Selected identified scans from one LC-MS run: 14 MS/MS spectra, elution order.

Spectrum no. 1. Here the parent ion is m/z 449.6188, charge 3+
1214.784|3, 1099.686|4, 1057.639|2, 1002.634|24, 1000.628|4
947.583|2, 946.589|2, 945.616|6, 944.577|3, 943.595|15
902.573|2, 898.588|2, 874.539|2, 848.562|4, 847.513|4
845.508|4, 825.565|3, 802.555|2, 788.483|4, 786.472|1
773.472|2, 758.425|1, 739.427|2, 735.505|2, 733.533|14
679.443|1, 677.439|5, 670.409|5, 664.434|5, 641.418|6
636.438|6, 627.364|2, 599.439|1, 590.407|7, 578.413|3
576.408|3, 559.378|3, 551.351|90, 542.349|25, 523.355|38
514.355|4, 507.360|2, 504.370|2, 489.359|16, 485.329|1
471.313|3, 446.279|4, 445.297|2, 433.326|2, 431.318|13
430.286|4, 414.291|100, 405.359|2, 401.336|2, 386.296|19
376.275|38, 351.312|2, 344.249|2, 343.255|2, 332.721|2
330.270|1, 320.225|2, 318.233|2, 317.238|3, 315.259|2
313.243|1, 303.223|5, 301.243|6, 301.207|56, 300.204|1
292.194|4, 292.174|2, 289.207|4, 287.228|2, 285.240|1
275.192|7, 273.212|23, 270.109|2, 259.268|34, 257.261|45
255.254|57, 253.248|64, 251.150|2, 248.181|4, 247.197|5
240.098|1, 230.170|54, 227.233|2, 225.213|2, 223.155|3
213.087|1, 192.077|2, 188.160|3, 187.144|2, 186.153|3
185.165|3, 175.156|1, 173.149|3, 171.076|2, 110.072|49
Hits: {"(tmt)-ALQQSTLK(tmt)": 0.99}
Peaks accounted for:
ion	m/z
cleaved tag	230.170
a1	273.212
b1	301.207
y1	376.275
a2	386.296
b2	414.291
y2	489.359
a3	514.355
b3	542.349
y3	590.407
b4	670.409
y4	677.439
b5-H2O	739.427

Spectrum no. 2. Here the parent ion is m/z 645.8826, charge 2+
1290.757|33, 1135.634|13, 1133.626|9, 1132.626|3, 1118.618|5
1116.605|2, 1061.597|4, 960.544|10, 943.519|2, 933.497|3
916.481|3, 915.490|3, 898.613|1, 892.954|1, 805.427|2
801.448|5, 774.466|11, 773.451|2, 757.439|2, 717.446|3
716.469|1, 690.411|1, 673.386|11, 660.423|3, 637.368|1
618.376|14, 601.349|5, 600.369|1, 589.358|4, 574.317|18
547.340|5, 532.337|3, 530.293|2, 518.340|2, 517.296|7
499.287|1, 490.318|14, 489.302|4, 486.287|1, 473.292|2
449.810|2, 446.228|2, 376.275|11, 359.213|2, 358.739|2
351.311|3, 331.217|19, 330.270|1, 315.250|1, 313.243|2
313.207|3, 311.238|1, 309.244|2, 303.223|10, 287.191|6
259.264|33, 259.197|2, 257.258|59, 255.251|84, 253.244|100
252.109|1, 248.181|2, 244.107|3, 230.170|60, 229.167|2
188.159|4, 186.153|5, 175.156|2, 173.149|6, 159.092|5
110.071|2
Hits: {"(tmt)-TWGVQNK(tmt)": 0.99}
Peaks accounted for:
ion	m/z
imm. W	159.092
cleaved tag	230.170
a1	303.223
b1	331.217
y1	376.275
y2-NH3	473.292
a2	489.302
y2	490.318
b2-H2O	499.287
b2	517.296
b3	574.317
y3-H2O	600.369
y3-NH3	601.349
y3	618.376
parent-NH3 2+	637.368
b4	673.386
y4	717.446
y5-NH3	757.439
a5	773.451
y5	774.466
b5	801.448
b6	915.490
y6-NH3	943.519
y6	960.544
parent	1290.757

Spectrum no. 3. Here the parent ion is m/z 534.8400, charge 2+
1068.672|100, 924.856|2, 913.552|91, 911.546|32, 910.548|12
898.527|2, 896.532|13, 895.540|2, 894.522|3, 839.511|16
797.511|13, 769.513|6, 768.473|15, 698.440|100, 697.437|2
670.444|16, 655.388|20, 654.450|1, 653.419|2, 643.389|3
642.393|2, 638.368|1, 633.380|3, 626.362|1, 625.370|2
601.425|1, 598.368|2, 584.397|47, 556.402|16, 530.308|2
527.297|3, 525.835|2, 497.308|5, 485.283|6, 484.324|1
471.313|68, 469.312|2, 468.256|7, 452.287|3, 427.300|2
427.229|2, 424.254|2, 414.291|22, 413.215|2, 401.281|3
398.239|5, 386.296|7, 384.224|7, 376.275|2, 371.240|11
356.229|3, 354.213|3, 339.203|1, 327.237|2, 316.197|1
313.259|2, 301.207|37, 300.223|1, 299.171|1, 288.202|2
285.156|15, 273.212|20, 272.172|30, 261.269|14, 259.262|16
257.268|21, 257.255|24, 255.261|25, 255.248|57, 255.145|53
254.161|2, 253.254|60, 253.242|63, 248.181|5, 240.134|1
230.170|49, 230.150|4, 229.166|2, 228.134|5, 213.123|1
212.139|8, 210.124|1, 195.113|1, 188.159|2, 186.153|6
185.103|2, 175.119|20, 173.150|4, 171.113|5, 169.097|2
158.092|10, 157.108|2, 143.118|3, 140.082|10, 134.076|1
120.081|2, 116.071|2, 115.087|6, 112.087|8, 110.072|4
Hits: {"(tmt)-AIGINVPR": 0.99}
Peaks accounted for:
ion	m/z
imm. R-NH3	112.087
y1-H2O	157.108
y1-NH3	158.092
y1	175.119
cleaved tag	230.170
y2-H2O	254.161
y2-NH3	255.145
y2	272.172
a1	273.212
int(GIN)	285.156
b1	301.207
y3-NH3	354.213
y3	371.240
int(GINV)	384.224
a2	386.296
int(IGIN)	398.239
b2	414.291
int(INVP)	424.254
y4-NH3	468.256
b3	471.313
y4	485.283
parent-H2O 2+	525.835
a4	556.402
b4	584.397
y5	598.368
y6-NH3	638.368
y6	655.388
a5	670.444
b5	698.440
y7	768.473
a6	769.513
b6	797.511
parent	1068.672

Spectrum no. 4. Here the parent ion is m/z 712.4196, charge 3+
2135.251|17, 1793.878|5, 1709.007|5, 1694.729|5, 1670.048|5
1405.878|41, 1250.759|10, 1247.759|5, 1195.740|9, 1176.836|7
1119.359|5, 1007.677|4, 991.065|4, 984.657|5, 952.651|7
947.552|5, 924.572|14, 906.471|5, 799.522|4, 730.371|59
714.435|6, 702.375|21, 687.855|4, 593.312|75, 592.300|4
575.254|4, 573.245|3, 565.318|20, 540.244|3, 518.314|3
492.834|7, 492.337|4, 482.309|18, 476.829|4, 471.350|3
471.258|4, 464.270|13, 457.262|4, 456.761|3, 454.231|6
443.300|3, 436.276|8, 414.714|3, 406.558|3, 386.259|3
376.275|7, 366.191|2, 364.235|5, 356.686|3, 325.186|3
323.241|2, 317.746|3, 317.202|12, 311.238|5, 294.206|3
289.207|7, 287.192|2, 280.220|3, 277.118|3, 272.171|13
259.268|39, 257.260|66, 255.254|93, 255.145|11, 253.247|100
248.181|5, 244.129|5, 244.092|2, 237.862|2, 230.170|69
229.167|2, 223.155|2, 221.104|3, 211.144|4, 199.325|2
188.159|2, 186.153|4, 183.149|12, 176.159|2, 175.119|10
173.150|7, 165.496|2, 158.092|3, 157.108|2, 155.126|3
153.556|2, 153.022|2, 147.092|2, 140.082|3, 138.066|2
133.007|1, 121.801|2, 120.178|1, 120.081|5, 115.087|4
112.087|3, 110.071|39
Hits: {"(tmt)-SFEHPLNELK(tmt)PIPR": 0.99}
Peaks accounted for:
ion	m/z
imm. H	110.071
imm. R-NH3	112.087
imm. F	120.081
y1-H2O	157.108
y1-NH3	158.092
y1	175.119
cleaved tag	230.170
y2-NH3	255.145
y2	272.171
a1	289.207
b1	317.202
int(PLN)	325.186
b4-H2O 2+	356.686
a2	436.276
int(PLNE)	454.231
b2	464.270
y6 2+	476.829
y4	482.309
a3	565.318
b8 2+	592.300
b3	593.312
a4	702.375
int(NELK(tmt))	714.435
b4	730.371
int(PLNELK(tmt))	924.572
y6	952.651
y8	1195.740
y10	1405.878

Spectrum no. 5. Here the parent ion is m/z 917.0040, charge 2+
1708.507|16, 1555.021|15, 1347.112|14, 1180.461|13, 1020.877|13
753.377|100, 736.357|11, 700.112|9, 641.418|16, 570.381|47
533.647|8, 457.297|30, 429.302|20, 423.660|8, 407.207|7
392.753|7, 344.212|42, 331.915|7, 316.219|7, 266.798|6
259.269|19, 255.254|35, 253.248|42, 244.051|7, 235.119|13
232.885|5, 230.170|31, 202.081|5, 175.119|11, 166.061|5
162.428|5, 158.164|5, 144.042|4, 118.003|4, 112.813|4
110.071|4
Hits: {"(tmt)-NILAPGVADPHGTWR": 0.90}
Peaks accounted for:
ion	m/z
imm. H	110.071
y1	175.119
cleaved tag	230.170
int(PH)	235.119
a1	316.219
b1	344.212
a2	429.302
b2	457.297
b3	570.381
b4	641.418
y6-NH3	736.357
y6	753.377

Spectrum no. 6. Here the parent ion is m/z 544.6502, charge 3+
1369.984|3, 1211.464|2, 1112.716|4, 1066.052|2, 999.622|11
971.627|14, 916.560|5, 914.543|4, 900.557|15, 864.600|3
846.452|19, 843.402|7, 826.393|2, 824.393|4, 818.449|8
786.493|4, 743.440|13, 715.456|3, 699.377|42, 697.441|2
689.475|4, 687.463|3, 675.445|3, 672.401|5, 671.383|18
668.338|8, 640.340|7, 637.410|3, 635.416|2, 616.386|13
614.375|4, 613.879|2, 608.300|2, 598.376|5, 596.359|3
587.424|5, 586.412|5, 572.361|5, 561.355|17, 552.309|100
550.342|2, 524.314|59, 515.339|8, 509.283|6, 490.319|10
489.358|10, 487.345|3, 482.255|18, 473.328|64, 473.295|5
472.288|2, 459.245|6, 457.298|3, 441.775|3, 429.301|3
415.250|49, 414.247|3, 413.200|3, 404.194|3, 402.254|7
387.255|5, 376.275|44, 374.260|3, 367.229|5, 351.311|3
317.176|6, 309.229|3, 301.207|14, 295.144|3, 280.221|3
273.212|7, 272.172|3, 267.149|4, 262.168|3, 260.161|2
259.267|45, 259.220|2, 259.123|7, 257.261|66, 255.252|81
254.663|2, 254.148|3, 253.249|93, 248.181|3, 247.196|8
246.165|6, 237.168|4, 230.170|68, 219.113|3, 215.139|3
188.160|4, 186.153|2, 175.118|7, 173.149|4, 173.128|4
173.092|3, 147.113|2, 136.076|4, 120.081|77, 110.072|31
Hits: {"(tmt)-ANHFFAELPK(tmt)": 0.99}
Peaks accounted for:
ion	m/z
imm. H	110.072
imm. F	120.081
int(FA)	219.113
cleaved tag	230.170
y2 2+	237.168
int(FF-CO)	267.149
a1	273.212
int(FF)	295.144
b1	301.207
y1	376.275
a2	387.255
b2	415.250
b6 2+	459.245
y2	473.328
a3	524.314
b3	552.309
y3	586.412
a4	671.383
y4-H2O	697.441
b4	699.377
y4	715.456
y5	786.493
a5	818.449
b5	846.452

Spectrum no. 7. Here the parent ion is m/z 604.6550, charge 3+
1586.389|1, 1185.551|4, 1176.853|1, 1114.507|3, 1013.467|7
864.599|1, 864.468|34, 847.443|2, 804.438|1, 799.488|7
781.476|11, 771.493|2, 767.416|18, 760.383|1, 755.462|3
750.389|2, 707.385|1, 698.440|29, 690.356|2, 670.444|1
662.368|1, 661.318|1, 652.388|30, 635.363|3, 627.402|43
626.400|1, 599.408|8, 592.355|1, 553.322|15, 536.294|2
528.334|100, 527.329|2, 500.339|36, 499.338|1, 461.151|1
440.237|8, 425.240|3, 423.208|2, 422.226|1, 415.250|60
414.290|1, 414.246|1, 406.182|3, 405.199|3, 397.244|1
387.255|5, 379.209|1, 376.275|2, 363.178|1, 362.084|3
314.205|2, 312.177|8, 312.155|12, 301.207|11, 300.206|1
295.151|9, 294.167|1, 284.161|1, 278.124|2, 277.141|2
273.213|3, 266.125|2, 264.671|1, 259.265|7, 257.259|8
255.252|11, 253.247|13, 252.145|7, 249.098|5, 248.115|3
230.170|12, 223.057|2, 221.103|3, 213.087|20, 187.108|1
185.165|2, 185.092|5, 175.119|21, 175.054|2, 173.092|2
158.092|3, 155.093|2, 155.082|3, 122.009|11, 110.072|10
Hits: {"[+229.1629]-ANLVATC[+45.9877]PDVLQHR": 0.90}
Peaks accounted for:
ion	m/z
imm. H	110.072
int(AT-H2O)	155.082
y1-NH3	158.092
int(AT)	173.092
y1	175.119
int(PD-CO)	185.092
int(PD)	213.087
cleaved tag	230.170
int(QH)	266.125
a1	273.213
y2-H2O	294.167
y2-NH3	295.151
b1	301.207
int(PDV)	312.155
y2	312.177
int(C[+45.9877]PD)	362.084
int(LQH)	379.209
a2	387.255
b2-H2O	397.244
b2	415.250
y3-H2O	422.226
y3-NH3	423.208
int(PDVL)	425.240
y3	440.237
int(C[+45.9877]PDV)	461.151
a3	500.339
b3	528.334
y4-NH3	536.294
y4	553.322
a4	599.408
b4	627.402
y5-NH3	635.363
y5	652.388
a5	670.444
y12-H2O 2+	690.356
b5	698.440
y6-NH3	750.389
y6	767.416
a6	771.493
b6-H2O	781.476
b6	799.488
y7-NH3	847.443
y7	864.468
y8	1013.467
y9	1114.507
y10	1185.551

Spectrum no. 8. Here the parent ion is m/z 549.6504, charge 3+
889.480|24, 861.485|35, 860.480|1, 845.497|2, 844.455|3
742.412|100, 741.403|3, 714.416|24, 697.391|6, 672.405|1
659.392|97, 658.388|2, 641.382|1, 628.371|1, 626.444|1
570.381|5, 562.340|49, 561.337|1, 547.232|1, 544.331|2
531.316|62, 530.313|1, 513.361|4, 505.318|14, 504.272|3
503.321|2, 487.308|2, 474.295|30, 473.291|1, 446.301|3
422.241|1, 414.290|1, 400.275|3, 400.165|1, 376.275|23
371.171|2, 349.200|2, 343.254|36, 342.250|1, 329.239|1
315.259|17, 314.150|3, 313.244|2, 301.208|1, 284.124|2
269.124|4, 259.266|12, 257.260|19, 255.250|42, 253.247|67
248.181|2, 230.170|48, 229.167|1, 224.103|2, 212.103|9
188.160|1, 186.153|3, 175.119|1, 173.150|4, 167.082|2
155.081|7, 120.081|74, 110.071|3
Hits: {"(tmt)-IMGPNFVPGEK(tmt)": 0.99}
Peaks accounted for:
ion	m/z
imm. F	120.081
int(GP)	155.081
int(PN)	212.103
cleaved tag	230.170
int(GPN)	269.124
int(PGE)	284.124
a1	315.259
b1	343.254
y1	376.275
int(MGPN)	400.165
a2	446.301
b2	474.295
y2-H2O	487.308
a3	503.321
y2	505.318
b3	531.316
y3-H2O	544.331
y3	562.340
b4	628.371
y4-H2O	641.382
y4	659.392
a5	714.416
b5	742.412
a6	861.485
b6	889.480

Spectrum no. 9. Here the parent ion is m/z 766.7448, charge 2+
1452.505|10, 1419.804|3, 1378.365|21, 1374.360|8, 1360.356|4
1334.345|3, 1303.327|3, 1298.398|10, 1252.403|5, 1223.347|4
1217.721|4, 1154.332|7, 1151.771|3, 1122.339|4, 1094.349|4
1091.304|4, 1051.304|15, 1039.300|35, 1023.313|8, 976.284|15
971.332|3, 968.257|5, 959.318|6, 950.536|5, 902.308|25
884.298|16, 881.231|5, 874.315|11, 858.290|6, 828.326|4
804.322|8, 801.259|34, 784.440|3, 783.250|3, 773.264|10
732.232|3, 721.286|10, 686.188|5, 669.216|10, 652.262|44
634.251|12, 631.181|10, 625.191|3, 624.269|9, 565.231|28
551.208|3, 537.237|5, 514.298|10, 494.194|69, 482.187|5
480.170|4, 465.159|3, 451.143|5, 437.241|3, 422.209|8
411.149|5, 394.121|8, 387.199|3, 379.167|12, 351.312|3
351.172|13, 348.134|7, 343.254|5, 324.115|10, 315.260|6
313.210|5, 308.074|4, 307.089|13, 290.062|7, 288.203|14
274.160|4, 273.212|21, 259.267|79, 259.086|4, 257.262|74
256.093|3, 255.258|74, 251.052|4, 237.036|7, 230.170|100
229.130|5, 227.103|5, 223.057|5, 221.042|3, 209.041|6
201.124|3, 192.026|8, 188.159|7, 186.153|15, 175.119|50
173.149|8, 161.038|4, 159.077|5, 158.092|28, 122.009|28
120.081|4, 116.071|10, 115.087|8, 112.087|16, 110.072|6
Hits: {"[+229.1629]-C[+45.9877]DASC[+45.9877]TC[+45.9877]ASC[+45.9877]R": 0.90}
Peaks accounted for:
ion	m/z
imm. R-NH3	112.087
y1-NH3	158.092
y1	175.119
cleaved tag	230.170
int(ASC[+45.9877]-H2O)	290.062
y2-NH3	307.089
int(ASC[+45.9877])	308.074
y2	324.115
a1	351.172
b1	379.167
y3-NH3	394.121
y3	411.149
y4-NH3	465.159
y4	482.187
b2	494.194
a3	537.237
b3	565.231
a4	624.269
y5	631.181
b4-H2O	634.251
b4	652.262
y6	732.232
a5	773.264
b5-H2O	783.250
b5	801.259
a6	874.315
y7	881.231
b6-H2O	884.298
b6	902.308
y8	968.257
a7	1023.313
y9	1039.300
b7	1051.304
a8	1094.349
b8	1122.339
y10	1154.332

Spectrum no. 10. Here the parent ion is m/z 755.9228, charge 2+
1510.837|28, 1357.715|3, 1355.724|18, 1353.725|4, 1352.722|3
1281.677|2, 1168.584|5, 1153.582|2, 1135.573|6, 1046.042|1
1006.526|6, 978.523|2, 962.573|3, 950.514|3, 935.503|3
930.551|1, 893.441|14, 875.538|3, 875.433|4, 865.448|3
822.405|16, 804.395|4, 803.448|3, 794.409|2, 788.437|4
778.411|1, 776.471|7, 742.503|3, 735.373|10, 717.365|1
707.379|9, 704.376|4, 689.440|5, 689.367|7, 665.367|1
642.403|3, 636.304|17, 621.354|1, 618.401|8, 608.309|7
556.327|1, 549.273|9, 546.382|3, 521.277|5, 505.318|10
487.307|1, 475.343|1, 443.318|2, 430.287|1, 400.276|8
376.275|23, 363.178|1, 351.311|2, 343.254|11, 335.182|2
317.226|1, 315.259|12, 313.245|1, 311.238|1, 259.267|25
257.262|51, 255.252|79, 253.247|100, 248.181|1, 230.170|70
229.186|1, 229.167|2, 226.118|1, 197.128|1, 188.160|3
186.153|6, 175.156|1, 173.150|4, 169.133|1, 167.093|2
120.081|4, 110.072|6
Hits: {"[+229.1629]-LGC[+45.9877]SVSALEK[+229.1629]": 0.90}
Peaks accounted for:
ion	m/z
cleaved tag	230.170
a1	315.259
b1	343.254
y1	376.275
b2	400.276
y2-H2O	487.307
y2	505.318
a3	521.277
b3	549.273
a4	608.309
y3	618.401
b4	636.304
y4	689.440
a5	707.379
b5-H2O	717.365
b5	735.373
y5	776.471
a6	794.409
b6-H2O	804.395
b6	822.405
a7	865.448
b7-H2O	875.433
y6	875.538
b7	893.441
y7	962.573
b8	1006.526
b9	1135.573
y9	1168.584
parent	1510.837

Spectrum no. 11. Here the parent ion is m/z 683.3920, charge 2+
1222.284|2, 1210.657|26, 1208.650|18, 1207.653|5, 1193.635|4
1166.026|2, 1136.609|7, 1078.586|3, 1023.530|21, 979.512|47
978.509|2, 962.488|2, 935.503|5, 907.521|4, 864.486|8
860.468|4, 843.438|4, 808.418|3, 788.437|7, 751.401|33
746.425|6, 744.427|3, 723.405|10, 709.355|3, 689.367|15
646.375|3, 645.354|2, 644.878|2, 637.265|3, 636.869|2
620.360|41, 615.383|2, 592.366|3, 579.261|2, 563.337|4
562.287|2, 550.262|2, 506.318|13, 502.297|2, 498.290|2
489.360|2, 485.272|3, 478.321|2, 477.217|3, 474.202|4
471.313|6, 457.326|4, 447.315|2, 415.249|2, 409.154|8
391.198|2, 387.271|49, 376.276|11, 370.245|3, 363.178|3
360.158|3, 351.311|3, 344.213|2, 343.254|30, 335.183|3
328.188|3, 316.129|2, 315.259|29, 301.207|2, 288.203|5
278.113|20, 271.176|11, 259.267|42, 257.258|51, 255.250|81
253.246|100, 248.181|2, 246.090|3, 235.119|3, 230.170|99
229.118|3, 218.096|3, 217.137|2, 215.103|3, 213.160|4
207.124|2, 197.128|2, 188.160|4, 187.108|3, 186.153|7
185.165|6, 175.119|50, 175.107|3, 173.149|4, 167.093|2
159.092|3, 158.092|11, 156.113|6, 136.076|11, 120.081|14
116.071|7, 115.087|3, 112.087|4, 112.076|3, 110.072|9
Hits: {"(tmt)-IYNMIDVLR": 0.99}
Peaks accounted for:
ion	m/z
imm. R-NH3	112.087
imm. Y	136.076
y1-NH3	158.092
y1	175.119
cleaved tag	230.170
y2-NH3	271.176
y2	288.203
a1	315.259
int(IDV)	328.188
b1	343.254
int(MID)	360.158
y3-NH3	370.245
y3	387.271
int(YNM)	409.154
int(NMID)	474.202
a2	478.321
y4-NH3	485.272
y4	502.297
b2	506.318
a3	592.366
y5	615.383
b3	620.360
a4	723.405
y6	746.425
b4	751.401
y7-NH3	843.438
y7	860.468
b5	864.486
b6-NH3	962.488
b6	979.512
y8	1023.530
b7	1078.586

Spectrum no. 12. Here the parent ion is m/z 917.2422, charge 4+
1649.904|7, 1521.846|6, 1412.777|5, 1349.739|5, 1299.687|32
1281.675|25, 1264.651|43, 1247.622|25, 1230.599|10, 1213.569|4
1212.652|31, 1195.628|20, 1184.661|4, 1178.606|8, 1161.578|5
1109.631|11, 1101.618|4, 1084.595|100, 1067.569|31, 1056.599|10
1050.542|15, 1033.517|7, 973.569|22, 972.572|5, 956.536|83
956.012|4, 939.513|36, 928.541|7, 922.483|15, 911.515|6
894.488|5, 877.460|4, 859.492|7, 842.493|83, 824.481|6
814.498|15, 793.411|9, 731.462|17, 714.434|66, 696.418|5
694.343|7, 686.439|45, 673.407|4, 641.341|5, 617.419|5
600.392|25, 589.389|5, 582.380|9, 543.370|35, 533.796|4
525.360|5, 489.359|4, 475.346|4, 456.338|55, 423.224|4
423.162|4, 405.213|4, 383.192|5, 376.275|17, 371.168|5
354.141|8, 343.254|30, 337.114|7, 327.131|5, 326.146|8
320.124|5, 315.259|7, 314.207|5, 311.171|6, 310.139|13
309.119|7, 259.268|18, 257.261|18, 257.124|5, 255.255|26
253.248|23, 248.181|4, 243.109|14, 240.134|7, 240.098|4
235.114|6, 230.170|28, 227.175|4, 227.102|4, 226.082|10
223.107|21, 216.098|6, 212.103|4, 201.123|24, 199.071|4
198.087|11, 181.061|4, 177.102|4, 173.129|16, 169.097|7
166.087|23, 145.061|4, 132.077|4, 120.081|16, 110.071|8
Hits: {"(tmt)-AITTGWLHPSINQFNPEPAVDFDTVPNVK(tmt)": 0.90}
Peaks accounted for:
ion	m/z
imm. H	110.071
imm. F	120.081
cleaved tag	230.170
y1	376.275
y2	475.346
y3	589.389
b5	673.407
y4	686.439
b6	859.492
b7	972.572
b8	1109.631
y19-NH3 2+	1178.606

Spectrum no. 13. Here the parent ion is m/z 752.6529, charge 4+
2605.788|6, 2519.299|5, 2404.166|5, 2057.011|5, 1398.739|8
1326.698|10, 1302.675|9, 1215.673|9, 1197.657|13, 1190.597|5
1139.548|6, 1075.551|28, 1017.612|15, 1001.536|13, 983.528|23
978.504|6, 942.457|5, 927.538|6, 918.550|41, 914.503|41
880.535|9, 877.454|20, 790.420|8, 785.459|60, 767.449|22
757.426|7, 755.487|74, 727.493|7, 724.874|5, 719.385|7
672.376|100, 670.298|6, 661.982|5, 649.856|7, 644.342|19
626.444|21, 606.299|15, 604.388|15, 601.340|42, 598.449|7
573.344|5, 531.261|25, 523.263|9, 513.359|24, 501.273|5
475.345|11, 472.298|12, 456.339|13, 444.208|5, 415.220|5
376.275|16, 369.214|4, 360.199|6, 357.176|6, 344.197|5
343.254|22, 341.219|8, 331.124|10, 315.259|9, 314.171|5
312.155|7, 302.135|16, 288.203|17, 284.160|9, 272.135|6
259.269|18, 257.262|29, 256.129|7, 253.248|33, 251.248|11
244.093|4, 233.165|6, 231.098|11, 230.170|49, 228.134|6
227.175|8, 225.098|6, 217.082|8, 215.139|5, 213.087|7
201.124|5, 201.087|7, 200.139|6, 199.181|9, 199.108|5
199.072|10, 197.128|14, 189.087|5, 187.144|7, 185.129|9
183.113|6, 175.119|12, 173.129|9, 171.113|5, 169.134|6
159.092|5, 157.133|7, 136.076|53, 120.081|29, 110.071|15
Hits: {"(tmt)-LEEAIESLTEAIILNPTSAIM(ox)YANR": 0.99}
Peaks accounted for:
ion	m/z
imm. Y	136.076
y1	175.119
cleaved tag	230.170
y2-NH3	272.135
int(TEA)	302.135
int(EAI)	314.171
a1	315.259
int(ILN)	341.219
b1	343.254
int(PTSA)	357.176
y3	360.199
int(LTEA)	415.220
b2	472.298
y4	523.263
a3	573.344
b3	601.340
y5-CH4SO	606.299
y5	670.298
b4	672.376
y6-CH4SO	719.385
b5-H2O	767.449
b5	785.459
y7-CH4SO	790.420
y8-CH4SO	877.454
b6	914.503
y9-CH4SO	978.504
b7-H2O	983.528
b7	1001.536
y10-CH4SO	1075.551
y10	1139.548
b9-H2O	1197.657
b9	1215.673
y12-CH4SO	1302.675
b10-H2O	1326.698
Likely also present: (tmt)-LIGLEYVISENLFLTLPDEEK(tmt)PLWHSHLYEVK(tmt) [z=6] - y1 376.275, b2 456.339, y2 475.345, b3 513.359, y3 604.388, b4 626.444, b5 755.487, y5 880.535, b6 918.550, b7 1017.612

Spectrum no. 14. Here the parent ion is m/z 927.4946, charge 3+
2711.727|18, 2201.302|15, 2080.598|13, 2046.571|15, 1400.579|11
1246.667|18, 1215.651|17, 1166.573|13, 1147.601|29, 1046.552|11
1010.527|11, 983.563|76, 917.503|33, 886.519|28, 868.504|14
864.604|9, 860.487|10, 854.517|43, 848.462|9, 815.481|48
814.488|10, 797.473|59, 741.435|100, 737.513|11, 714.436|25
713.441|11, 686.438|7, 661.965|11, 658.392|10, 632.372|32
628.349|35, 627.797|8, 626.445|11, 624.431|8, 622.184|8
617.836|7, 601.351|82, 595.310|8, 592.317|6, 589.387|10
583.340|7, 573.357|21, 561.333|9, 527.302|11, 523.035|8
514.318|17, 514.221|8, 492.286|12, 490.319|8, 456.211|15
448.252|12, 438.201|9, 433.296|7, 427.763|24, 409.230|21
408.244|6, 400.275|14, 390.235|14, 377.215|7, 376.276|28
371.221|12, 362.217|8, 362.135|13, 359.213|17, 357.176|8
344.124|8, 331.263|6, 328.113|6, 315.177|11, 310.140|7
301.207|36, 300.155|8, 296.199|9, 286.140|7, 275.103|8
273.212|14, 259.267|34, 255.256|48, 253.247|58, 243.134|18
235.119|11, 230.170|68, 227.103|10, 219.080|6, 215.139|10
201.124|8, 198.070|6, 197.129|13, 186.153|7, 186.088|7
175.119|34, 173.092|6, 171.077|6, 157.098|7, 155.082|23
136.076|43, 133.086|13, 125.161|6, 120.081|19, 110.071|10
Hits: {"(tmt)-EPATLLEYSMVAVTEGIDAIATTR": 0.99}
Peaks accounted for:
ion	m/z
imm. Y	136.076
y1	175.119
cleaved tag	230.170
int(GID)	286.140
int(EGI)	300.155
int(GIDA)	357.176
b1	359.213
y3	377.215
y4	448.252
b3	527.302
y5	561.333
b4	628.349
y6	632.372
a5	713.441
b5	741.435
b6	854.517
y8	860.487
y9	917.503
b7	983.563
y10	1046.552
y11	1147.601
b9-H2O	1215.651
y12	1246.667

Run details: Biological source: Lathyrus oleraceus subsp. oleraceus. Sample conditions: material: seed protein isolate. Cleaved with trypsin. Spectra from Q Exactive.